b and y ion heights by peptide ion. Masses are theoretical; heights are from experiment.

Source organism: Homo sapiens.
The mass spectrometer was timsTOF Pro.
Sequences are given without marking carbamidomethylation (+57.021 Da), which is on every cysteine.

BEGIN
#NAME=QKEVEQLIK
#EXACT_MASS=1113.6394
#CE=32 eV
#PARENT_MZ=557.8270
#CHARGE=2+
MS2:
501.340 <653> y4
614.314 <333> b5
630.382 <718> y5
729.451 <875> y6
742.373 <633> b6
855.457 <614> b7
858.493 <999> y7
END

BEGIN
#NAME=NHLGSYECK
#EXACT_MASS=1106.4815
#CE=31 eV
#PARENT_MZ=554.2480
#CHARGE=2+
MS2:
252.109 <372> b2
307.143 <492> y2
365.193 <502> b3
422.215 <439> b4
599.249 <265> y4
672.310 <352> b6
686.281 <53> y5
743.303 <444> y6
801.353 <270> b7
856.387 <999> y7
961.383 <246> b8
END

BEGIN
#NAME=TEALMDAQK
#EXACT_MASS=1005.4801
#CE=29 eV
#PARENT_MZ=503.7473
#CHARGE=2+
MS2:
461.235 <584> y4
546.259 <990> b5
592.276 <999> y5
705.360 <754> y6
776.397 <641> y7
905.440 <490> y8
END

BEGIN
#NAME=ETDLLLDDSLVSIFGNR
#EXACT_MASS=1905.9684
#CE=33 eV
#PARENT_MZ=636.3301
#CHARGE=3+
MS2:
346.124 <449> b3
346.183 <296> y3
347.188 <612> y6++
459.209 <459> b4
493.252 <872> y4
554.293 <46> y10++
572.293 <454> b5
606.336 <560> y5
685.377 <367> b6
693.368 <999> y6
792.436 <510> y7
800.404 <240> b7
905.520 <255> y8
915.431 <51> b8
992.552 <270> y9
1002.463 <652> b9
1222.606 <235> y11
END

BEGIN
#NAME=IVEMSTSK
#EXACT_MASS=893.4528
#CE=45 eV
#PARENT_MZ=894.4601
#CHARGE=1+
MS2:
342.202 <999> b3
422.225 <455> y4
473.243 <450> b4
553.265 <584> y5
560.275 <380> b5
682.308 <495> y6
781.376 <649> y7
END

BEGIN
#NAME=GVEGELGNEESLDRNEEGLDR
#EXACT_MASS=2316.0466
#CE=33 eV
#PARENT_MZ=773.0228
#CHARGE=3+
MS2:
286.140 <367> b3
585.288 <481> b6
589.294 <491> y5
781.358 <448> y13++
800.366 <804> b15++
866.890 <999> y15++
885.395 <475> b9
923.432 <670> y16++
1016.464 <443> y18++
1080.986 <464> y19++
END

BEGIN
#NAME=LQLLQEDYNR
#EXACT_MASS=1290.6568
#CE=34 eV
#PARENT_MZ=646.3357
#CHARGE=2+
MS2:
242.150 <602> b2
355.234 <999> b3
452.225 <529> y3
567.252 <455> y4
696.295 <307> y5
824.353 <370> y6
937.437 <518> y7
1050.521 <534> y8
END

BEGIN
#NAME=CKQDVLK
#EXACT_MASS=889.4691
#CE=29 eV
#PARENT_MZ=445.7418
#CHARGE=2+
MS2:
289.133 <595> b2
359.265 <803> y3
417.191 <619> b3
532.218 <558> b4
631.287 <999> b5
730.446 <539> y6
744.371 <545> b6
END

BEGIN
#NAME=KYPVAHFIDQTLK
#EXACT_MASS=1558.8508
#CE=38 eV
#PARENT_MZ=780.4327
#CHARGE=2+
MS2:
489.303 <759> y4
604.330 <545> y5
696.383 <570> b6
717.414 <768> y6
843.451 <495> b7
864.483 <157> y7
956.535 <495> b8
1001.541 <999> y8
1071.562 <99> b9
1072.579 <198> y9
1268.700 <347> y11
1300.668 <429> b11
END

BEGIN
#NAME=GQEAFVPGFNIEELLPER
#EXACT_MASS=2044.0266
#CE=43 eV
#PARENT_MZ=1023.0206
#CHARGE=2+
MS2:
386.167 <619> b4
401.214 <819> y3
533.235 <949> b5
627.382 <739> y5
632.304 <809> b6
729.357 <320> b7
756.425 <589> y6
885.468 <589> y7
998.552 <470> y8
1047.489 <839> b10
1259.663 <999> y10
1413.737 <340> y12
1512.806 <529> y13
END

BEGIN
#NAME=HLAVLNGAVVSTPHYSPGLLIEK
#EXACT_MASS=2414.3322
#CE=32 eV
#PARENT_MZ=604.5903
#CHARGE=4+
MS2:
353.206 <789> b7++
421.256 <377> b4
502.324 <517> y4
534.340 <398> b5
578.822 <363> y10++
627.348 <880> y11++
672.429 <398> y6
705.404 <999> b7
721.388 <929> y13++
769.482 <818> y7
770.922 <685> y14++
776.441 <734> b8
856.514 <734> y8
1019.577 <433> y9
1070.599 <643> b21++
END